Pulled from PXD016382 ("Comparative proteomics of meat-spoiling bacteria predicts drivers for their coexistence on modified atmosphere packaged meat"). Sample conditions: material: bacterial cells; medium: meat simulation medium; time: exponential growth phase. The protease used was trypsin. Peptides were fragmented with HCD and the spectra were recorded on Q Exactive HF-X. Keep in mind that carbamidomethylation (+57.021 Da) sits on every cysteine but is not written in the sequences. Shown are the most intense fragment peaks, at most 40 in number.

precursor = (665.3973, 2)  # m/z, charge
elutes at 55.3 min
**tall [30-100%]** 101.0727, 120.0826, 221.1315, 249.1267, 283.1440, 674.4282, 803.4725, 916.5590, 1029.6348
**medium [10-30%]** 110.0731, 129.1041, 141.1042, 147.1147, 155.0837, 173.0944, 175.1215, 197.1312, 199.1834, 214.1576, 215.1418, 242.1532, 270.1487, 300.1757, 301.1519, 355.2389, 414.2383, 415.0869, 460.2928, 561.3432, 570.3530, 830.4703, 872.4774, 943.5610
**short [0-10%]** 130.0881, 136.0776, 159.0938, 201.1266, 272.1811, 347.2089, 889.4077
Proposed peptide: ATQLLEITLTAR (confidence 99%)
Modified residues: none | Formula: C58H104N16O19 | Monoisotopic mass: 1328.7664 Da | Explained intensity: 56% | Bond coverage: 9 of 11 | Source protein: DNA mismatch repair protein MutS (mutS, A0AAW9K4J7) | Protein positions: 44-55 | Protein's organism: Carnobacterium maltaromaticum | Neutral mass: 1328.780 Da | Order taken from the database: A1-T2, T10-A11
Fragment matches: {"y1": 175.1215, "y3": 347.2089, "y4": 460.2928, "y5": 561.3432, "y6": 674.4282, "y7": 803.4725, "y8": 916.5590, "y9": 1029.6348, "b2": 173.0944, "b3": 301.1519, "b4": 414.2383, "y10-H2O^2+": 570.3530, "b2-H2O": 155.0837, "b3-H2O": 283.1440, "int. IT-H2O": 197.1312, "int. QL-CO": 214.1576, "int. IT": 215.1418, "int. QL": 242.1532, "int. QLL": 355.2389, "Imm-Q": 101.0727}